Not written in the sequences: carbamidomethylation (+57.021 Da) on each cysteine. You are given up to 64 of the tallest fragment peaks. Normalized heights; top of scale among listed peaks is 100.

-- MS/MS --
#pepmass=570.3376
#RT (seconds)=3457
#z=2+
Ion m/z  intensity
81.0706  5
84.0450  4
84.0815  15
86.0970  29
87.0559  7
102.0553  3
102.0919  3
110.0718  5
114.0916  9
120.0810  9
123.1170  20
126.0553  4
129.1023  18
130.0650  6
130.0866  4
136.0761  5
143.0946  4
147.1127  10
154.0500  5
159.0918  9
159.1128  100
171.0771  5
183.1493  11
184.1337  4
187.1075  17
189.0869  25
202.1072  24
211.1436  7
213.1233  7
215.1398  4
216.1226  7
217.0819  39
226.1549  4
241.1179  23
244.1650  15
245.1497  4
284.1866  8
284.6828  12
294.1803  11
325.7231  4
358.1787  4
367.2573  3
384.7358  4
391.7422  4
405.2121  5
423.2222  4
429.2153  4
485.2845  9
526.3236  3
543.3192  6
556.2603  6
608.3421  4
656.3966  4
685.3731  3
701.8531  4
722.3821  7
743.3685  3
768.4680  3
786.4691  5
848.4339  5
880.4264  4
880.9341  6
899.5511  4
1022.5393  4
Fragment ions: y1 (147.1127); y2 (244.1650); y7 (786.4691); y8 (899.5511); b2 (241.1179); b5 (556.2603); y1-H2O (129.1023); y1-NH3 (130.0866); y2-H2O (226.1549); y7-H2O++ (384.7358); b4-H2O (423.2222); a2 (213.1233); immonium K-NH3 (84.0815); immonium L/I (86.0970)
Ranked matches:
1. [Delta:H(2)C(2)]-VDISDVKIPK | 85%
2. other | 15%
Modified residues: an acetaldehyde adduct on the N-terminus; Monoisotopic mass: 1138.6598 Da; Mass error: +0.8 ppm; Explained intensity: 24%; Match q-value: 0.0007; Taxon: Mus musculus; Precursor neutral mass: 1138.661 Da; Stretches of unproven order: V1-D2, S4-D5, V6-I8

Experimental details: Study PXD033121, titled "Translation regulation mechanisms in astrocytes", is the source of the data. Source organism: Mus musculus. Digestion of the proteins employed trypsin. MS2 spectra: HCD, acquired on Q Exactive HF.